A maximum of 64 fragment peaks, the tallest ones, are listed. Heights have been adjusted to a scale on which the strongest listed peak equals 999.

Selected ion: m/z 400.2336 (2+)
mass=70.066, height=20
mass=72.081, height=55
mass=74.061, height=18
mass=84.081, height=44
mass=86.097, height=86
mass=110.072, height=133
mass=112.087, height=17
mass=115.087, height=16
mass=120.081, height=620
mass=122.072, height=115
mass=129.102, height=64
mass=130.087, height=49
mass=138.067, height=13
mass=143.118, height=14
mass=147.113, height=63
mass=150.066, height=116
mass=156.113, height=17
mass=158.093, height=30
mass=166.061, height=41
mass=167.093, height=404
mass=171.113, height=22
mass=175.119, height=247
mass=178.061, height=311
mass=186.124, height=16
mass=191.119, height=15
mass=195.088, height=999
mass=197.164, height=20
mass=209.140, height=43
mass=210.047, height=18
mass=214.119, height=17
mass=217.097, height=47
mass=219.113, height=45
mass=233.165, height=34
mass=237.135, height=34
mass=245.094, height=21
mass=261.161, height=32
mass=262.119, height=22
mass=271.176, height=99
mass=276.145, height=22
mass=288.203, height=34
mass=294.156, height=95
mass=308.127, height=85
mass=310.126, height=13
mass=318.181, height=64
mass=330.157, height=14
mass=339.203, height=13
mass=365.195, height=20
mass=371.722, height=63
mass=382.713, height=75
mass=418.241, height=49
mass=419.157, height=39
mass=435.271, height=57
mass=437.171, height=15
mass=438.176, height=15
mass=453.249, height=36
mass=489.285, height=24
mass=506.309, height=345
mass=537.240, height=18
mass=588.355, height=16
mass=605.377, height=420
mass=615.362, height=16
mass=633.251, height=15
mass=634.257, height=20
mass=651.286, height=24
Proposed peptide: GHVAFIR
Estimated probability: 99%
Modified residues: none; Monoisotopic mass: 798.4501 Da; Precursor mass error: +3.2 ppm; Share of listed intensity explained: 74%; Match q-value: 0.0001; Taxon: Caenorhabditis elegans; Precursor neutral mass: 798.453 Da
Fragment ions: 72.081 is immonium V, 86.097 is immonium L/I, 110.072 is immonium H, 112.087 is immonium R-NH3, 120.081 is immonium F, 143.118 is VA-CO internal, 158.093 is y1-NH3, 167.093 is a2, 171.113 is VA internal, 175.119 is y1, 191.119 is AF-CO internal, 195.088 is b2, 209.140 is HV-CO internal, 219.113 is AF internal, 233.165 is FI-CO internal, 237.135 is HV internal, 261.161 is FI internal, 271.176 is y2-NH3, 276.145 is b3-H2O, 288.203 is y2, 294.156 is b3, 318.181 is VAF internal, 365.195 is b4, 371.722 is y6 2+, 418.241 is y3-NH3, 435.271 is y3, 489.285 is y4-NH3, 506.309 is y4, 588.355 is y5-NH3, 605.377 is y5

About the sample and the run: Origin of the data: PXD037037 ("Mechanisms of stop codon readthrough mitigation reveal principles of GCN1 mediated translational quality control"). The study's record names Caenorhabditis elegans and Homo sapiens. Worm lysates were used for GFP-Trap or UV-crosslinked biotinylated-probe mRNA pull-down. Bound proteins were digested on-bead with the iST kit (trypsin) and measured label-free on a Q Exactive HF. The peptides result from digestion with trypsin. The peptide ions were fragmented by HCD; the mass spectrometer was Q Exactive HF.